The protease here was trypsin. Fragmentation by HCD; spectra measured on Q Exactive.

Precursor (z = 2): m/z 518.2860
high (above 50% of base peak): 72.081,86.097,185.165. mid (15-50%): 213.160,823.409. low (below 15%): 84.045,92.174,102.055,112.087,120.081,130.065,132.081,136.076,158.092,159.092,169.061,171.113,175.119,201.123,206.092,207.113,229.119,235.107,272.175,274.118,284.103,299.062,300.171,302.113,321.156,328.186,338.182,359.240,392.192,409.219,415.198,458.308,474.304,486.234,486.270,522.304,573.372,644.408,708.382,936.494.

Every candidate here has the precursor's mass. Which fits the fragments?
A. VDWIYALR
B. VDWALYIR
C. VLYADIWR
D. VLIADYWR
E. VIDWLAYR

E, that is, VIDWLAYR. Number of matched b and y ions: 4 for A, 2 for B, 4 for C, 4 for D and 9 for E.

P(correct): 0.99
Fragment ions: 175.119: y1 +R, 338.182: y2 +Y, 409.219: y3 +A, 522.304: y4 +L, 708.382: y5 +W, 823.409: y6 +D, 936.494: y7 +I, 213.160: b2 +VI, 328.186: b3 +D, 158.092: y1-NH3, 321.156: y2-NH3, 392.192: y3-NH3, 185.165: a2, 201.123: int(ID-CO), 207.113: int(AY-CO), 229.119: int(ID), 235.107: int(AY), 272.175: int(WL-CO), 274.118: int(DW-CO), 300.171: int(WL), 302.113: int(DW), 415.198: int(IDW), 486.234: int(DWLA), 72.081: imm(V), 86.097: imm(L/I), 112.087: imm(R-NH3), 136.076: imm(Y), 159.092: imm(W)